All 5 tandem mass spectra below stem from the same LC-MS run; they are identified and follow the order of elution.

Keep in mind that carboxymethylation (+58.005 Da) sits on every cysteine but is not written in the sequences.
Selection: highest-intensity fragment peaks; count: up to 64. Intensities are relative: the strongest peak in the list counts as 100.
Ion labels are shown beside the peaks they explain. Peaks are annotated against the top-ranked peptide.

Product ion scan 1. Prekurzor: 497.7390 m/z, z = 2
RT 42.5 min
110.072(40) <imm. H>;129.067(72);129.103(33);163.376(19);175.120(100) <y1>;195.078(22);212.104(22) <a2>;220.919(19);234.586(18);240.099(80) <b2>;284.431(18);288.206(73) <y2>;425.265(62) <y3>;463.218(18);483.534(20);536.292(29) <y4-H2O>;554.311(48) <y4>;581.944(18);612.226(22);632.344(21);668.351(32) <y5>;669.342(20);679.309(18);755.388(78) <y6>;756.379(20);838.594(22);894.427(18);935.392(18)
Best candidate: [Gln->pyro-Glu]-QQSNEHLR
Certainty: 0.99
Elemental formula: C40H63N15O15
Bonds covered: 6 of 7
Precursor neutral mass: 993.463 Da

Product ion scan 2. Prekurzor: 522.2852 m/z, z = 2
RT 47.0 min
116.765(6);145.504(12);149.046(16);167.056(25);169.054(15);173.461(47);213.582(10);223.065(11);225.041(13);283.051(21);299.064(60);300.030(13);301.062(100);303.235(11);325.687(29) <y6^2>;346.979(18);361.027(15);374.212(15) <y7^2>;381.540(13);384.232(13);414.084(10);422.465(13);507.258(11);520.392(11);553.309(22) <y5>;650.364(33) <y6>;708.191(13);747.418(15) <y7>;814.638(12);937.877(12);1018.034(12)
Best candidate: QAPPPPPPSR
Certainty: 0.90
Elemental formula: C47H74N14O13
Bonds covered: 3 of 9
Precursor neutral mass: 1042.556 Da

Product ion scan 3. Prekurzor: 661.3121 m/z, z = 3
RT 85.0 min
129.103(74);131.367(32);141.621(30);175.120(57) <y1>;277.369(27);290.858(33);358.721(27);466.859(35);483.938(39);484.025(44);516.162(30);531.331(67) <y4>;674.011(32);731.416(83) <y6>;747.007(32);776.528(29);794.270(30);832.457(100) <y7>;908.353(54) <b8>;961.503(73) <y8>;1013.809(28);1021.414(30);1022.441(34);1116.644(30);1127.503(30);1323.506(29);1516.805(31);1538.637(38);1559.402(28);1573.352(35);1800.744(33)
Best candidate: KMEDSVGCLETAEEVKR
Certainty: 0.90
Elemental formula: C80H136N22O32S2
Bonds covered: 6 of 16
Precursor neutral mass: 1980.914 Da

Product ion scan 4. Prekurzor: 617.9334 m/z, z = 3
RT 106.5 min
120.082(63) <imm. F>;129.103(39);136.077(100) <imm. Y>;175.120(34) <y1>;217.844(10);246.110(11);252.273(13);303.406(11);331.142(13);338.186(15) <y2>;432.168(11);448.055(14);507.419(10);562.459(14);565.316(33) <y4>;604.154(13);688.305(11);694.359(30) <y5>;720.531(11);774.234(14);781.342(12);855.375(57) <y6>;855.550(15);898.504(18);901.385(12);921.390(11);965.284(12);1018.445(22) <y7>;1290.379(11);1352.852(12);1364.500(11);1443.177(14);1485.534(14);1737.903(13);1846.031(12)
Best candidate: EDKDAQFYCELNYR
Certainty: 0.90
Elemental formula: C80H114N20O29S
Bonds covered: 6 of 13
Precursor neutral mass: 1850.778 Da

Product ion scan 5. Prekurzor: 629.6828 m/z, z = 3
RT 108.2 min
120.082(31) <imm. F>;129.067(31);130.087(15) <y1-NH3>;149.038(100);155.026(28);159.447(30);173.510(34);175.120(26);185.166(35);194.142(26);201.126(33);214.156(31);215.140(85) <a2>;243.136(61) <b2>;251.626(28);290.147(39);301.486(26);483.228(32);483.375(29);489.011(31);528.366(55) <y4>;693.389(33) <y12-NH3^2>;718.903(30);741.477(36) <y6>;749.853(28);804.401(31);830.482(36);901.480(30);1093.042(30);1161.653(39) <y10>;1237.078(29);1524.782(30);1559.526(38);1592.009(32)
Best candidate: ELLEQISAFDNVPRKK
Certainty: 0.90
Elemental formula: C84H139N23O26
Bonds covered: 4 of 15
Precursor neutral mass: 1886.027 Da

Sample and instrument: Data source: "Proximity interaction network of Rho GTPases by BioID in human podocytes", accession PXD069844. Source organism: Homo sapiens. BioID proximity labelling in immortalized human podocytes with BirA-tagged RhoA, Rac1 and Cdc42 baits. Baits cover wild-type, nucleotide-free and constitutively active forms to map interactors of each nucleotide state. Conditions of this sample: material: immortalized podocytes, streptavidin pulldown; treatment: BioID bait Cdc42; genotype: nucleotide-free mutant. The digest was prepared with trypsin. MS instrument: Orbitrap Fusion.